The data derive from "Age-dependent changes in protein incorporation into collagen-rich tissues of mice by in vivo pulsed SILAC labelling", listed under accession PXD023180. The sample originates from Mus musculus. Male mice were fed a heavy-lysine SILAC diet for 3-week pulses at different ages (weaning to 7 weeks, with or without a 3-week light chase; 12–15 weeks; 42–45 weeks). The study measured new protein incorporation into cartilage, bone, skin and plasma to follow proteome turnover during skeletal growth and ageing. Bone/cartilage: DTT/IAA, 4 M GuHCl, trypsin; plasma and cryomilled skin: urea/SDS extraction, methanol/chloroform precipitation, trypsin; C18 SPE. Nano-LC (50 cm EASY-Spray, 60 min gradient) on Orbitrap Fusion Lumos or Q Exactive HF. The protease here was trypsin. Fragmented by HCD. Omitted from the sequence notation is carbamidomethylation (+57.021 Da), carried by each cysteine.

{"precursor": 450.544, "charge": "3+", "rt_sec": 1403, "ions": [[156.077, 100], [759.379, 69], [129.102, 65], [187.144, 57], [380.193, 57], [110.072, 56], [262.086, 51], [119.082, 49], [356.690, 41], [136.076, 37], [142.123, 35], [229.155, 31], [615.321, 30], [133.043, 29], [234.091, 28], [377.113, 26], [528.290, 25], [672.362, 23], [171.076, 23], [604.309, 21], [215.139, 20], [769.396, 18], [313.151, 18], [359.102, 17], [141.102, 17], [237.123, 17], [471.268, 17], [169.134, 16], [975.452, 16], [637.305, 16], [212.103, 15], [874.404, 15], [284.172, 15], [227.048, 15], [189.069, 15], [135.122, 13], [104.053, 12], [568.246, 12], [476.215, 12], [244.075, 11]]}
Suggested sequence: ITCTDPNTYKH
Match confidence: 99%
Monoisotopic mass: 1348.6082 Da; Intensity explained: 59%; Cleavages seen: 6 of 10; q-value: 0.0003; Source protein: Aggrecan core protein (Acan, Q61282); Position in protein: 2103-2113; Species: Mus musculus; Observed mass: 1348.610 Da; Residues the ladder does not order: I1-T2, P6-Y9
Annotated peaks: 156.077 y1 | 759.379 y6 | 187.144 a2 | 380.193 y6++ | 110.072 Imm-H | 262.086 TC internal | 136.076 Imm-Y | 133.043 Imm-C(cam) | 234.091 TC-CO internal | 377.113 CTD internal | 604.309 PNTYK internal | 215.139 b2 | 313.151 PNT internal | 359.102 CTD-H2O internal | 975.452 y8 | 212.103 PN internal | 874.404 y7 | 284.172 y2 | 568.246 y9++ | 476.215 b4 | 244.075 TC-H2O internal